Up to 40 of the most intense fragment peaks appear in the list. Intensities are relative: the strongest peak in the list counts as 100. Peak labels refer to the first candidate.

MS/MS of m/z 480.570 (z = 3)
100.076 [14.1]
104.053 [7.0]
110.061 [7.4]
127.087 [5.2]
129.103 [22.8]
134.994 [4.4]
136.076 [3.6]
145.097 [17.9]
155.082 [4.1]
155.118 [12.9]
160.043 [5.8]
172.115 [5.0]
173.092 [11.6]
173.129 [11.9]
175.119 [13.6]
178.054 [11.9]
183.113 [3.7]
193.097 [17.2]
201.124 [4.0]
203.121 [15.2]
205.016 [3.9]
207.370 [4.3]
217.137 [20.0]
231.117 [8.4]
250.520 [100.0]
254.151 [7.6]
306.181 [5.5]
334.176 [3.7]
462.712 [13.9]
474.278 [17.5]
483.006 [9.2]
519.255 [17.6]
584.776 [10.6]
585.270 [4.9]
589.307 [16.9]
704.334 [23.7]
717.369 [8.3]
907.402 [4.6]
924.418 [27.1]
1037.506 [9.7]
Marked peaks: 175.119 y1+ +R, 474.278 y4+ +GNK, 589.307 y5+ +D, 924.418 y7+ +YD[+57.0215], 462.712 y7++, 1037.506 y8+ +L, 519.255 y8++, 584.776 y9++ +M, 173.092 b2+ +AT, 155.082 b2-H2O+, 254.151 b3-H2O+, 145.097 a2+, 104.053 Imm-M, 136.076 Imm-Y
Top candidate: ATVMLYD[+57.0215]DGNKR
Confidence in the match: very weak
Other contenders: none in contention

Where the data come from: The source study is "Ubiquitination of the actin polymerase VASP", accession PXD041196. The origin of the sample is Homo sapiens. The sample: strain: HEK293; material: immunoprecipitated Myc-VASP gel band; genotype: overexpression of Myc-tagged human VASP; treatment: MG-132; dose: 10 µM; time: 1 h; extract: Myc immunoprecipitation. The digest was prepared with trypsin. Peptides were fragmented with HCD and the spectra were recorded on Q Exactive HF.